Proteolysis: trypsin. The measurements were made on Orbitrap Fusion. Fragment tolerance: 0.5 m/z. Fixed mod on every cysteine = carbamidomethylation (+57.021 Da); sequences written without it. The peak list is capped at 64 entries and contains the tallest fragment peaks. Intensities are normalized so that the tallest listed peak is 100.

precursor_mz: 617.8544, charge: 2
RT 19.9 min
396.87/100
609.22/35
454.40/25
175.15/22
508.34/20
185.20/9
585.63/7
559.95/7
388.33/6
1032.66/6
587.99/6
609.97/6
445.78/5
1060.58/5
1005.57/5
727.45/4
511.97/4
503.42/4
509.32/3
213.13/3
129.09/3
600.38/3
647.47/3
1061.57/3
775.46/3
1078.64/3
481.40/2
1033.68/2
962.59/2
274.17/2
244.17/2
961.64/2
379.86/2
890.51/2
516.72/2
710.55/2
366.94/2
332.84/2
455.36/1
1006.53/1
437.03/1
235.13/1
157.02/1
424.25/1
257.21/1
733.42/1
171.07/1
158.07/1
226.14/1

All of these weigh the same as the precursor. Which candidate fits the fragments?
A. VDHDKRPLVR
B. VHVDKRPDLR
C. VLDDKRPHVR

(C)

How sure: 0.99
Marked peaks:
396.87,y6^2
609.22,prec-H2O^2
454.40,y7^2
175.15,y1
508.34,y4
185.20,a2
1032.66,a9
1060.58,b9
1005.57,y8-NH3
727.45,b6
511.97,y8^2
509.32,y4 13C
213.13,b2
647.47,y5-NH3
1061.57,b9 13C
775.46,y6-NH3
274.17,y2
961.64,b8
1006.53,y8-NH3 13C